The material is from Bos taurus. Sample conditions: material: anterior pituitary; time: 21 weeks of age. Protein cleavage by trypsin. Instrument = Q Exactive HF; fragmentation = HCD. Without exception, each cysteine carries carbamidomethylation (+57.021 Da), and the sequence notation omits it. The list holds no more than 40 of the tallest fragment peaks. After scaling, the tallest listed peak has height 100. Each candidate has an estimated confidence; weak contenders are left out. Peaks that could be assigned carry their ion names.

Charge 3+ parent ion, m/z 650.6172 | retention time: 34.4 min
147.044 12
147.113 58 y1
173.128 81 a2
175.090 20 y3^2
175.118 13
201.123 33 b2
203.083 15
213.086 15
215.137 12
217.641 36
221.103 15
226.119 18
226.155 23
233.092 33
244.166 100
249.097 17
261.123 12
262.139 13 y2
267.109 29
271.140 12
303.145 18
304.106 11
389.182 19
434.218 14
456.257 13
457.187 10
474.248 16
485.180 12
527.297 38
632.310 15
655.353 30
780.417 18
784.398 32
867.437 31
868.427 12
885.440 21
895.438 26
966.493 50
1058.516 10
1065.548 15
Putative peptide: SLEWENPTEREDDSDK - strong, 90%
Modifications: none
Chemical formula: C80H120N22O35
Monoisotopic mass: 1948.8286 Da
Share of listed intensity explained: 21%
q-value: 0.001
Neutral mass: 1948.830 Da
Order not fixed by the main ion series: S1-L2, E3-D13
Likely interfering peptide: RVEAAQETVADYQQTIK [z=3] - b4 456.257, b5 527.297, b6 655.353, b7 784.398, b8 885.440, y8 966.493